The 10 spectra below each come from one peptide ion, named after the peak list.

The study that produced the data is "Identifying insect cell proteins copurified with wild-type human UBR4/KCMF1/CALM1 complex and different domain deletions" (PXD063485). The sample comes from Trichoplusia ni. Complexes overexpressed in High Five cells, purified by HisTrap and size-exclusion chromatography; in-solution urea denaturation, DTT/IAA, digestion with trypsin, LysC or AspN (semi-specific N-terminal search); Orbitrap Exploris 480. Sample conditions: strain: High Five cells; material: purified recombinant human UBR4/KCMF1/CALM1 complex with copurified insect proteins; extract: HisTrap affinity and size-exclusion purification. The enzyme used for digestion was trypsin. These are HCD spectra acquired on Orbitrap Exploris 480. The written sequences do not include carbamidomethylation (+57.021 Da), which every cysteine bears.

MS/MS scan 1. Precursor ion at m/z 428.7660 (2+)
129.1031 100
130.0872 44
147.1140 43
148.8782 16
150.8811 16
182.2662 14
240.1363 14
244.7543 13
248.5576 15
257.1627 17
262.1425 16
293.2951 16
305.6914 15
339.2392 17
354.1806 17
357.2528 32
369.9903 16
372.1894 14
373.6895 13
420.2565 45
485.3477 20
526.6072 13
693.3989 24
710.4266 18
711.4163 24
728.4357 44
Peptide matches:
1) KQDKPIK 95%
Modifications: none; Molecular formula: C38H69N11O11; Species: Trichoplusia ni
Peak annotations: 129.1031 (y1-H2O), 420.2565 (parent-NH3^2), 728.4357 (y6), 130.0872 (y1-NH3), 147.1140 (y1), 357.2528 (y3), 693.3989 (b6-NH3), 485.3477 (y4), 710.4266 (b6), 257.1627 (b2), 339.2392 (y3-H2O), 354.1806 (b3-H2O), 240.1363 (b2-NH3), 372.1894 (b3)

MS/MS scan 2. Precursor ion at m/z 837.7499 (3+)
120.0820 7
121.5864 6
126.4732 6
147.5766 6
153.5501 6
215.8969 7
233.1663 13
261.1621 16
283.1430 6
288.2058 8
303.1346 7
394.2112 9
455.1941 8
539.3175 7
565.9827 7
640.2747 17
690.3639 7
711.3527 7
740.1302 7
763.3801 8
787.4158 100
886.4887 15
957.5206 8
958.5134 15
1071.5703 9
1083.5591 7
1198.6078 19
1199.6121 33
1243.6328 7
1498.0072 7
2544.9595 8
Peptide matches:
1) IFISNTFYPGQGDNAVPSWELR 90%
Modifications: none; Molecular formula: C116H167N29O34; Species: Trichoplusia ni
Peak annotations: 787.4158 (y6), 261.1621 (b2), 886.4887 (y7), 233.1663 (a2), 1071.5703 (y9), 394.2112 (y6^2), 957.5206 (y8), 288.2058 (y2), 763.3801 (y14^2), 455.1941 (internal-PGQGD), 303.1346 (internal-SNT), 690.3639 (y5), 1083.5591 (b9), 120.0820 (imm(F)), 283.1430 (internal-PGQ)

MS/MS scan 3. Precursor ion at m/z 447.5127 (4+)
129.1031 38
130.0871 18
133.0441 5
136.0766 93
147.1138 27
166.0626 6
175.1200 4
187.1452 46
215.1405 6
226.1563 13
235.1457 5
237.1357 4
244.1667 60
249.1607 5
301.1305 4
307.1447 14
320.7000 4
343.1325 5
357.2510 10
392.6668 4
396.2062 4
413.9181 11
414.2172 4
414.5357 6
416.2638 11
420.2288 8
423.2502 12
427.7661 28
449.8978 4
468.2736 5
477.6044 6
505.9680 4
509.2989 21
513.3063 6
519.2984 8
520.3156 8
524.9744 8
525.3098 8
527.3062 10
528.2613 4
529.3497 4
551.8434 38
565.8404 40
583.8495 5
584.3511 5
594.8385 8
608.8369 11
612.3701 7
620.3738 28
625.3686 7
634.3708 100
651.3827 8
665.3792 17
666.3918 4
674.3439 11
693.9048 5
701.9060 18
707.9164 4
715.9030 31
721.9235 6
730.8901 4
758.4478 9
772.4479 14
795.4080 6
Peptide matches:
1) TIVIRRDYLHYLPK 99%
Modifications: none; Molecular formula: C84H135N23O20; Species: Trichoplusia ni
Peak annotations: 634.3708 (b10^2), 136.0766 (imm(Y)), 244.1667 (y2), 187.1452 (a2), 565.8404 (b9^2), 129.1031 (y1-H2O), 715.9030 (b11^2), 427.7661 (b7^2), 147.1138 (y1), 509.2989 (b8^2), 130.0871 (y1-NH3), 772.4479 (b12^2), 226.1563 (y2-H2O), 423.2502 (b10^3), 357.2510 (y3), 525.3098 (y12^3+i), 524.9744 (y12^3), 520.3156 (y4), 625.3686 (b10-H2O^2), 215.1405 (b2), 477.6044 (b11^3), 414.2172 (internal-YLH), 301.1305 (internal-HY)

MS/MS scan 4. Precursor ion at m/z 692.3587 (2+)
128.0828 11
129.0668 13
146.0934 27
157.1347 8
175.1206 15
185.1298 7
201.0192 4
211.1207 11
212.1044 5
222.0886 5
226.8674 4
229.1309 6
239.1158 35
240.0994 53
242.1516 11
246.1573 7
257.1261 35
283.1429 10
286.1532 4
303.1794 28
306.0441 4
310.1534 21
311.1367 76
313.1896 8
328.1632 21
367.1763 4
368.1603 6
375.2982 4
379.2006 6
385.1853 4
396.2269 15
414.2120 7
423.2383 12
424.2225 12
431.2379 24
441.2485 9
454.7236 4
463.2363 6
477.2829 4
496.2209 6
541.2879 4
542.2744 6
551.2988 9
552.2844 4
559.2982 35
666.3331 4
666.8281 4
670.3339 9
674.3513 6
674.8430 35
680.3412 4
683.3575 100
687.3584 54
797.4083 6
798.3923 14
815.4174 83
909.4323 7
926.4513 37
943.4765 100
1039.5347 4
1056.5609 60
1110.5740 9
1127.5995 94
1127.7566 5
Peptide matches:
1) QQALQQQQQGAR 99%
Modifications: none; Molecular formula: C55H94N22O20; Species: Trichoplusia ni
Peak annotations: 683.3575 (parent-H2O^2), 943.4765 (y8), 1127.5995 (y10), 815.4174 (y7), 311.1367 (b3-NH3), 1056.5609 (y9), 687.3584 (y6), 240.0994 (b2-NH3), 926.4513 (y8-NH3), 239.1158 (b2-H2O), 257.1261 (b2), 559.2982 (y5), 303.1794 (y3), 431.2379 (y4), 310.1534 (b3-H2O), 328.1632 (b3), 175.1206 (y1), 798.3923 (y7-NH3), 129.0668 (internal-GA), 423.2383 (b4-H2O), 424.2225 (b4-NH3), 242.1516 (internal-LQ), 670.3339 (y6-NH3), 441.2485 (b4), 1110.5740 (y10-NH3), 551.2988 (b5-H2O), 157.1347 (internal-AL-CO), 313.1896 (internal-QAL), 246.1573 (y2), 185.1298 (internal-AL), 414.2120 (y4-NH3), 542.2744 (y5-NH3), 229.1309 (a2), 385.1853 (internal-QQQ), 1039.5347 (y9-NH3), 680.3412 (b6-NH3), 552.2844 (b5-NH3), 286.1532 (y3-NH3)

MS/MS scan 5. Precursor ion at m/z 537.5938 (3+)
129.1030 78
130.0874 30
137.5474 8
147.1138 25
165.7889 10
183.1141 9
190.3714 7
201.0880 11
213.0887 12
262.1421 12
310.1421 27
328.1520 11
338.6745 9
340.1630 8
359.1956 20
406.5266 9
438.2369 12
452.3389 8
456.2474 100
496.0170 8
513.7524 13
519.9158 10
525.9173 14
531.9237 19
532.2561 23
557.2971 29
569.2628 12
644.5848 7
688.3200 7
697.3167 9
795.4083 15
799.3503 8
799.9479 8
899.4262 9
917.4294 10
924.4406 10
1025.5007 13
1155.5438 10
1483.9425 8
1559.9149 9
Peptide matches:
1) KAEEQTETHTPPDK 99%
Modifications: none; Molecular formula: C67H107N19O27; Species: Trichoplusia ni
Peak annotations: 456.2474 (y4), 129.1030 (y1-H2O), 130.0874 (y1-NH3), 557.2971 (y5), 310.1421 (internal-PPD), 147.1138 (y1), 532.2561 (parent-NH3^3+i), 359.1956 (y3), 531.9237 (parent-NH3^3), 795.4083 (y7), 1025.5007 (y9), 569.2628 (b5-NH3), 213.0887 (internal-PD), 438.2369 (y4-H2O), 262.1421 (y2), 201.0880 (internal-AE), 1155.5438 (b10), 917.4294 (b8), 924.4406 (y8), 899.4262 (b8-H2O), 183.1141 (b2-NH3), 697.3167 (y12-H2O^2), 338.6745 (y6-H2O^2), 799.3503 (b7-NH3), 340.1630 (internal-THT)

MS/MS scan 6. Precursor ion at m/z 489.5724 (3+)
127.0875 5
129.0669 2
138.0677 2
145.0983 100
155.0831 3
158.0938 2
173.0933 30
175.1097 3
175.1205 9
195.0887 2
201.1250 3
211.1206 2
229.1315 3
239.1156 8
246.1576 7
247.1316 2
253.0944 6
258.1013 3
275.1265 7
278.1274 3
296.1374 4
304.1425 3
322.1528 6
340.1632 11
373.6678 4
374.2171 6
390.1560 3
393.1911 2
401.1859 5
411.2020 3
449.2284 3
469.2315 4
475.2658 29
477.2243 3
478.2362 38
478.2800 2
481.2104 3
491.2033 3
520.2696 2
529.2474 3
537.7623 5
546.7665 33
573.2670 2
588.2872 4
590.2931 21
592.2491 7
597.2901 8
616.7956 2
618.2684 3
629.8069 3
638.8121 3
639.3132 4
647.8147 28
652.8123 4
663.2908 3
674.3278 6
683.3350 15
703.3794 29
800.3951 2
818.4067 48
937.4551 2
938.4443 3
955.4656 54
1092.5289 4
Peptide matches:
1) TATTHHDLDTQAR 99%
Modifications: none; Molecular formula: C59H95N21O23; Species: Trichoplusia ni
Peak annotations: 145.0983 (a2), 955.4656 (y8), 818.4067 (y7), 478.2362 (y8^2), 546.7665 (y9^2), 173.0933 (b2), 703.3794 (y6), 475.2658 (y4), 647.8147 (y11^2), 590.2931 (y5), 683.3350 (y12^2), 340.1632 (internal-TTH), 175.1205 (y1), 597.2901 (y10^2), 239.1156 (internal-TH), 246.1576 (y2), 275.1265 (internal-HH), 322.1528 (internal-TTH-H2O), 374.2171 (y3), 253.0944 (internal-HD), 674.3278 (y12-H2O^2), 537.7623 (y9-H2O^2), 469.2315 (y8-H2O^2), 1092.5289 (y9), 639.3132 (y11-H2O^2+i), 373.6678 (b7-H2O^2), 588.2872 (y10-H2O^2), 481.2104 (internal-HDLD), 638.8121 (y11-H2O^2), 390.1560 (internal-HHD), 938.4443 (y8-NH3), 411.2020 (internal-ATTH), 229.1315 (y2-NH3), 155.0831 (b2-H2O), 477.2243 (internal-TTHH), 491.2033 (internal-THHD), 937.4551 (y8-H2O), 158.0938 (y1-NH3), 247.1316 (internal-HH-CO), 211.1206 (internal-TH-CO), 573.2670 (y5-NH3), 800.3951 (y7-H2O)

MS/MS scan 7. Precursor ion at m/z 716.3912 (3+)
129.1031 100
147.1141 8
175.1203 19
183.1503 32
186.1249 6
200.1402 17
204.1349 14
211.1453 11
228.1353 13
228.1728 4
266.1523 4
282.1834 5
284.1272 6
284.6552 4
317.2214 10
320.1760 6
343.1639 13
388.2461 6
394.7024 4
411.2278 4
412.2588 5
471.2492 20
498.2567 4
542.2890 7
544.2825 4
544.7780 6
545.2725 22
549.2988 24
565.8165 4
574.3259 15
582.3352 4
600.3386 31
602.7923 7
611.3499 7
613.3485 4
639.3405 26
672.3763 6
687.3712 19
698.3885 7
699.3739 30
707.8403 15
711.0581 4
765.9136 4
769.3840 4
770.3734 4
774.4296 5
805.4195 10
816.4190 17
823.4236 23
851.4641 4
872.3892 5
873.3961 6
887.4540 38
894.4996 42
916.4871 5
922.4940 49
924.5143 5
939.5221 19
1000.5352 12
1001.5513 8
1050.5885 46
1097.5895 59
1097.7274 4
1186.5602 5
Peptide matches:
1) RWQPAPSVKPIAESPGELGK 99%
Modifications: none; Molecular formula: C97H155N27O28; Species: Trichoplusia ni
Peak annotations: 129.1031 (y1-H2O), 1097.5895 (y11), 922.4940 (b8), 1050.5885 (b9), 894.4996 (a8), 887.4540 (y9), 183.1503 (internal-PI-CO), 600.3386 (y6), 639.3405 (b5), 549.2988 (y11^2), 823.4236 (b7), 471.2492 (b3), 687.3712 (y7), 816.4190 (y8), 574.3259 (b10^2), 204.1349 (y2), 1000.5352 (y10), 211.1453 (internal-PI), 805.4195 (b7-H2O), 317.2214 (y3), 147.1141 (y1), 320.1760 (b5^2), 186.1249 (y2-H2O), 284.1272 (internal-PGE), 282.1834 (internal-PIA), 774.4296 (b14^2), 412.2588 (internal-PSVK), 228.1728 (internal-VK), 498.2567 (internal-PIAES), 411.2278 (internal-PIAE), 613.3485 (y12^2), 582.3352 (y6-H2O), 765.9136 (b14-NH3^2), 266.1523 (internal-PAP), 565.8165 (b10-NH3^2), 851.4641 (b16^2), 284.6552 (b4^2)

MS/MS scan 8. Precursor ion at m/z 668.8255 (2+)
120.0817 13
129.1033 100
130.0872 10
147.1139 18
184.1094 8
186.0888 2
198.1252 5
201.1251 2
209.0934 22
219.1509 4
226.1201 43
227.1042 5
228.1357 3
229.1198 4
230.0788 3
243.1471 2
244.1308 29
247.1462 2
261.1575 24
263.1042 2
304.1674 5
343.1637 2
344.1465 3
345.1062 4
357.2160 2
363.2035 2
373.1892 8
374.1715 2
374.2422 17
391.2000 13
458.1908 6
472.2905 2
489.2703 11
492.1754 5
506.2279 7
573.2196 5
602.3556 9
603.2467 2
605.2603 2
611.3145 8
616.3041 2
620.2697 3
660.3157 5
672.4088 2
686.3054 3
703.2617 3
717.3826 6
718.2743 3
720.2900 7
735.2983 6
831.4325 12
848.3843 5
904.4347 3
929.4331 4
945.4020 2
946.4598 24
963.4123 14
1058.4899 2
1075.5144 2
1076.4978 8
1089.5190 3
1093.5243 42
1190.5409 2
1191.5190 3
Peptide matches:
1) DKFDNDLDLNK 99%
Modifications: none; Molecular formula: C57H89N15O22; Species: Trichoplusia ni
Peak annotations: 129.1033 (y1-H2O), 226.1201 (b2-H2O), 1093.5243 (y9), 244.1308 (b2), 946.4598 (y8), 261.1575 (y2), 147.1139 (y1), 374.2422 (y3), 963.4123 (b8), 120.0817 (imm(F)), 391.2000 (b3), 831.4325 (y7), 489.2703 (y4), 130.0872 (y1-NH3), 602.3556 (y5), 373.1892 (b3-H2O), 1076.4978 (b9), 611.3145 (y10^2), 506.2279 (b4), 735.2983 (b6), 458.1908 (internal-DNDL), 717.3826 (y6), 492.1754 (internal-FDND), 227.1042 (b2-NH3), 848.3843 (b7), 660.3157 (parent-NH3^2), 229.1198 (internal-DL), 929.4331 (y8-NH3), 345.1062 (internal-DND), 718.2743 (b6-NH3), 620.2697 (b5), 344.1465 (internal-DLD), 230.0788 (internal-DN), 228.1357 (internal-LN), 945.4020 (b8-H2O), 343.1637 (internal-NDL), 357.2160 (y3-NH3), 201.1251 (internal-DL-CO), 363.2035 (a3), 263.1042 (internal-FD), 603.2467 (b5-NH3), 243.1471 (y2-H2O), 374.1715 (b3-NH3), 1190.5409 (b10), 1075.5144 (y9-H2O), 1058.4899 (b9-H2O)

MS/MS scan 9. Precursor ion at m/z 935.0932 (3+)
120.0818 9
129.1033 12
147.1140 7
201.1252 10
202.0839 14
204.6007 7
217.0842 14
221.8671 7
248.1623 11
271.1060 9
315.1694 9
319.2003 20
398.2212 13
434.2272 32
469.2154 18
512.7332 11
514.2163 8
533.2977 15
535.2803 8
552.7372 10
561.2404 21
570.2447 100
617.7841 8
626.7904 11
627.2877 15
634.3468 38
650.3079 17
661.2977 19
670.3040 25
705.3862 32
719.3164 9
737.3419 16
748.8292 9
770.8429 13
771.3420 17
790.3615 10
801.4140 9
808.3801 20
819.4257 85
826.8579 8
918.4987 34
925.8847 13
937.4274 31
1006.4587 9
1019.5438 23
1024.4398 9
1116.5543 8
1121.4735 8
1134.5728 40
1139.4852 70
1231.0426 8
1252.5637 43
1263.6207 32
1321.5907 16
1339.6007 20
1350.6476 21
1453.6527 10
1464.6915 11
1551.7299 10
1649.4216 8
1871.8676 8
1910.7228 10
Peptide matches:
1) LFHHDSAESDLSNSEDTVNATVDATK 99%
Modifications: none; Molecular formula: C116H179N33O48; Species: Trichoplusia ni
Peak annotations: 570.2447 (b10^2), 819.4257 (y8), 1139.4852 (b10), 1252.5637 (b11), 1134.5728 (y11), 634.3468 (y6), 918.4987 (y9), 705.3862 (y7), 434.2272 (y4), 1263.6207 (y12), 937.4274 (b8), 670.3040 (b12^2), 1019.5438 (y10), 1350.6476 (y13), 561.2404 (b10-H2O^2), 319.2003 (y3), 808.3801 (b7), 1339.6007 (b12), 661.2977 (b12-H2O^2), 469.2154 (b8^2), 771.3420 (b14^2+i), 650.3079 (b5), 737.3419 (b6), 1321.5907 (b12-H2O), 627.2877 (b11^2+i), 533.2977 (y5), 217.0842 (internal-ES), 202.0839 (internal-SN), 398.2212 (b3), 770.8429 (b14^2), 129.1033 (y1-H2O), 626.7904 (b11^2), 248.1623 (y2), 512.7332 (b9^2), 1464.6915 (y14), 1453.6527 (b13), 1551.7299 (y15), 790.3615 (b7-H2O), 201.1252 (internal-LS), 801.4140 (y8-H2O), 120.0818 (imm(F)), 315.1694 (internal-LSN), 617.7841 (b11-H2O^2), 1116.5543 (y11-H2O), 826.8579 (b15-NH3^2), 535.2803 (b4), 1121.4735 (b10-H2O), 147.1140 (y1)

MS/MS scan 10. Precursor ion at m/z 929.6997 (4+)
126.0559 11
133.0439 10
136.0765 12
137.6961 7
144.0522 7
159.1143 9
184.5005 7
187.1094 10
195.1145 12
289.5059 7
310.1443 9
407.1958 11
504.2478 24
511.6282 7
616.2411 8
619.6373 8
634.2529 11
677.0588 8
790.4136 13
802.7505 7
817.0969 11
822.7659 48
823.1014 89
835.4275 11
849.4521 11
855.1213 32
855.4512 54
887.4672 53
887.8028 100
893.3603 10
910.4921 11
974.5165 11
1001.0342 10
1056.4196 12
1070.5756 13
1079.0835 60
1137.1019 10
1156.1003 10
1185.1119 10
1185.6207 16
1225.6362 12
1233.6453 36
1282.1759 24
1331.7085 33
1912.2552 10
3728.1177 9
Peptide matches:
1) SVCSEAMQYPPPPDPLEGIVEFYGQRPWRPGR 90%
Modifications: only the fixed ones; Molecular formula: C167H247N45O48S2; Species: Trichoplusia ni
Peak annotations: 887.8028 (y23^3+i), 823.1014 (y21^3+i), 1079.0835 (y18^2), 855.4512 (y22^3+i), 887.4672 (y23^3), 822.7659 (y21^3), 1233.6453 (y21^2), 855.1213 (y22^3), 504.2478 (internal-PPPPD), 1282.1759 (y22^2), 1185.6207 (y20^2+i), 1070.5756 (y18-NH3^2), 790.4136 (y20^3), 136.0765 (imm(Y)), 1056.4196 (b9), 634.2529 (b6), 407.1958 (internal-PPPD), 133.0439 (imm(C(cam))), 187.1094 (b2), 1185.1119 (y20^2), 893.3603 (b8), 159.1143 (a2), 310.1443 (internal-PPD), 616.2411 (b6-H2O)